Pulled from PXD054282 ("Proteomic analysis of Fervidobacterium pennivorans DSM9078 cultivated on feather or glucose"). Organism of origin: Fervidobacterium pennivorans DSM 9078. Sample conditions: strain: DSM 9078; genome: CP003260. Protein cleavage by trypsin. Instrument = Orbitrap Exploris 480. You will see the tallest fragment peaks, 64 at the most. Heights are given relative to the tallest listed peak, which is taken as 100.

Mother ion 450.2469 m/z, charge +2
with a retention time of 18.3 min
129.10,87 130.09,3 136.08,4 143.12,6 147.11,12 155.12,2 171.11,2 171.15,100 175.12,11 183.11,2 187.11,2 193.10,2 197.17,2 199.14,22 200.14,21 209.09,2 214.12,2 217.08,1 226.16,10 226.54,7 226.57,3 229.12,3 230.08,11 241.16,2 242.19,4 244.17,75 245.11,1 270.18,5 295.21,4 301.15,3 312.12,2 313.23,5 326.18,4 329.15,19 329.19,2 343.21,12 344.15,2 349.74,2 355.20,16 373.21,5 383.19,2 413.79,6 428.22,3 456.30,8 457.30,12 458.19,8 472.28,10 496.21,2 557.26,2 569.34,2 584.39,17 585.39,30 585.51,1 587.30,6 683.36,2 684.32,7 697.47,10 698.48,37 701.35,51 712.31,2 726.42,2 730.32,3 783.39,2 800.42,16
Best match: VVNDVEPK (99%)
Modifications: none; Molecular formula: C39H66N10O14; Error: +3.6 ppm; Explained intensity: 65%; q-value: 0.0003; Protein match: Carbohydrate ABC transporter ATP-binding protein, CUT1 family (Ferpe_0412, H9UAK9); Residues: 67-74; Protein's organism: Fervidobacterium pennivorans; Observed mass: 898.479 Da
Assignments:
* 147.11 = y1
* 244.17 = y2
* 373.21 = y3
* 472.28 = y4
* 587.30 = y5
* 701.35 = y6
* 800.42 = y7
* 199.14 = b2
* 428.22 = b4
* 129.10 = y1-H2O
* 130.09 = y1-NH3
* 226.16 = y2-H2O
* 355.20 = y3-H2O
* 684.32 = y6-NH3
* 783.39 = y7-NH3
* 171.15 = a2
* 214.12 = internal-VN
* 229.12 = internal-VE
* 230.08 = internal-ND
* 329.15 = internal-VND
* 344.15 = internal-DVE
* 458.19 = internal-NDVE
Probable co-eluting peptide: AKIKIPAR (2+), giving y1 175.12, b2 200.14, b3 313.23, y3 343.21, y5 584.39, y6 697.47